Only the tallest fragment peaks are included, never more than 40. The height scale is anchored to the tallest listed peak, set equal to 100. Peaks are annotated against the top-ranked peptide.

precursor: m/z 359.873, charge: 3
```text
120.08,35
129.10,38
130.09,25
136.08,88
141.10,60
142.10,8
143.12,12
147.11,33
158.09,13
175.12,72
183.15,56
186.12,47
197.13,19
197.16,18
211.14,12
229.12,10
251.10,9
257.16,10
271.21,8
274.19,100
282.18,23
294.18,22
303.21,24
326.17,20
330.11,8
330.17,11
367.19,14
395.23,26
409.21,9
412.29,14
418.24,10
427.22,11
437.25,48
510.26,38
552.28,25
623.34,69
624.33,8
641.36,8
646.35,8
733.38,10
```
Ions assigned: 175.12 y1, 274.19 y2, 437.25 y3, 552.28 y4, 186.12 b1, 412.29 b3, 641.36 b5, 158.09 y1-NH3, 257.16 y2-NH3, 282.18 b2-NH3, 141.10 b2-H2O^2, 624.33 b5-NH3, 271.21 a2, 136.08 immonium Y
Possible peptides:
1. [Carbamidomethyl]-KLINDYVR	moderate
Measured neutral mass: 1076.597 Da

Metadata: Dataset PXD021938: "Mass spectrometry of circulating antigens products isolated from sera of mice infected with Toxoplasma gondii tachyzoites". Sample conditions: organism: Mus musculus infected with Toxoplasma gondii; material: serum; treatment: infection with T. gondii RH tachyzoites; time: 60 h post-infection; extract: immunoprecipitation with anti-ESA mouse serum, SDS-PAGE. The proteins had been digested by trypsin. The instrument was Q Exactive HF.